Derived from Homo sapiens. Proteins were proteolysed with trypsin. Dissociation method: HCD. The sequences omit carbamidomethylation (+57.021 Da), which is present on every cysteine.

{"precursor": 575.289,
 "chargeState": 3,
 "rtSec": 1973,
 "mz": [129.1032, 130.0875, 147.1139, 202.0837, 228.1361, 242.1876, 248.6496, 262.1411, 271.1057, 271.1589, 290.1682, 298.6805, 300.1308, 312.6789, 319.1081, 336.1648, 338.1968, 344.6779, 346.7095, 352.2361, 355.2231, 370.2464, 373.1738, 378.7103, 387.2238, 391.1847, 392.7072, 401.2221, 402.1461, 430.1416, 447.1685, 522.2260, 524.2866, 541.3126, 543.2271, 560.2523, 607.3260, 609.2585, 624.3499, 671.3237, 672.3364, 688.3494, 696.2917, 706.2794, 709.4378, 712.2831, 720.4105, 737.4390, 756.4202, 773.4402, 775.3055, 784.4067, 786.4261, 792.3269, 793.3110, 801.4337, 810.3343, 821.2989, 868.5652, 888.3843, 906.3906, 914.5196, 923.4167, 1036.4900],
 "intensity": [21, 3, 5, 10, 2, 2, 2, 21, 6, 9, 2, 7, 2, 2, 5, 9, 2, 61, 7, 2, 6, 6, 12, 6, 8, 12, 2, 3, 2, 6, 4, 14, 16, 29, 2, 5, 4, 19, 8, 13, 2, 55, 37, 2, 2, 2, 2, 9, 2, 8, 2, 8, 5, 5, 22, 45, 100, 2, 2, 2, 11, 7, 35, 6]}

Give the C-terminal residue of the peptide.
Lysine (K).

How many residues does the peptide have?
A total of 15 residues.

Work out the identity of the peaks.
147.1139 → y1 +K
262.1411 → y2 +D
391.1847 → y3 +E
522.2260 → y4 +M
609.2585 → y5 +S
696.2917 → y6 +S
810.3343 → y7 +N
923.4167 → y8 +L
242.1876 → b2 +KL
370.2464 → b3 +Q
541.3126 → b5 +GN
271.1589 → b5^2
688.3494 → b6 +M[Oxidation]
344.6779 → b6^2
801.4337 → b7 +L
401.2221 → b7^2
914.5196 → b8 +L
129.1032 → y1-18
130.0875 → y1-17
373.1738 → y3-18
792.3269 → y7-18
793.3110 → y7-17
906.3906 → y8-17
352.2361 → b3-18
524.2866 → b5-17
624.3499 → b6-64
671.3237 → b6-17
336.1648 → b6-17^2
737.4390 → b7-64
784.4067 → b7-17
392.7072 → b7-17^2
773.4402 → a7
202.0837 → int. NS
228.1361 → int. LN
300.1308 → int. QGN
319.1081 → int. GNM[Oxidation]
447.1685 → int. QGNM[Oxidation]

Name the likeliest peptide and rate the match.
KLQGNM[Oxidation]LLNSSMEDK
Assignment confidence: confident, 99%

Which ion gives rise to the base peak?
m/z 810.3343: y7, the last 7 residues (NSSMEDK), charge 1+.